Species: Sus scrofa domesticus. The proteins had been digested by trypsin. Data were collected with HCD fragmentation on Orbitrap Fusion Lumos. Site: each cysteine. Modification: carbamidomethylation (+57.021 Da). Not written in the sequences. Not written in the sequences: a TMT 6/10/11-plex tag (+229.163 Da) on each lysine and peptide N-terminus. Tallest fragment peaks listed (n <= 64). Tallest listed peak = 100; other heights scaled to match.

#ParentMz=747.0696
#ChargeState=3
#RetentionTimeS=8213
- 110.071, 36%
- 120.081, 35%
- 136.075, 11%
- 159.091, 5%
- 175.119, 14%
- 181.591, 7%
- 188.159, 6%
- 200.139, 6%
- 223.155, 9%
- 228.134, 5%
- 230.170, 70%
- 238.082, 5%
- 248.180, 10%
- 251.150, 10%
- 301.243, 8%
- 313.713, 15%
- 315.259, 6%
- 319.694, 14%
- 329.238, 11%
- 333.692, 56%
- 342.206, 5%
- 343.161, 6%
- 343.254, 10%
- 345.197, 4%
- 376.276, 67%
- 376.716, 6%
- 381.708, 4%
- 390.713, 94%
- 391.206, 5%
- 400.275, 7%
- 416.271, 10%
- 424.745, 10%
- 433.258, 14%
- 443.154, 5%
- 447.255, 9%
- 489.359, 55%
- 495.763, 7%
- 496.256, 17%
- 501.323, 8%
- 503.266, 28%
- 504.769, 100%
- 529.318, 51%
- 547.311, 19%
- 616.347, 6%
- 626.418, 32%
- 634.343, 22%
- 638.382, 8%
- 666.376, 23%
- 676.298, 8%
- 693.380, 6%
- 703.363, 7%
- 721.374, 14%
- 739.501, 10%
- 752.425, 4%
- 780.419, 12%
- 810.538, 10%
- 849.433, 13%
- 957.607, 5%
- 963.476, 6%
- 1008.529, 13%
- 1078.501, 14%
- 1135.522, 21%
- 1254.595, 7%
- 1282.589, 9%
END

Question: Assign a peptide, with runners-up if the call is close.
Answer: VSMSSQNDGFFAIHLK
How sure: 0.99

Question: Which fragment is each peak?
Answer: 110.071 = H immonium | 120.081 = F immonium | 230.170 = intact tag | 301.243 = a1 | 313.713 = y3 2+ | 329.238 = b1 | 376.276 = y1 | 416.271 = b2 | 489.359 = y2 | 547.311 = b3 | 626.418 = y3 | 634.343 = b4 | 693.380 = a5 | 703.363 = b5-H2O | 721.374 = b5 | 739.501 = y4 | 810.538 = y5 | 849.433 = b6 | 957.607 = y6 | 963.476 = b7 | 1078.501 = b8 | 1135.522 = b9 | 1254.595 = a10 | 1282.589 = b10

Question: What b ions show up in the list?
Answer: b1, b2, b3, b4, b5, b6, b7, b8, b9 and b10.

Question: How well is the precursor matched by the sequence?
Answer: Calc. m/z 747.0697, error -0.1 ppm.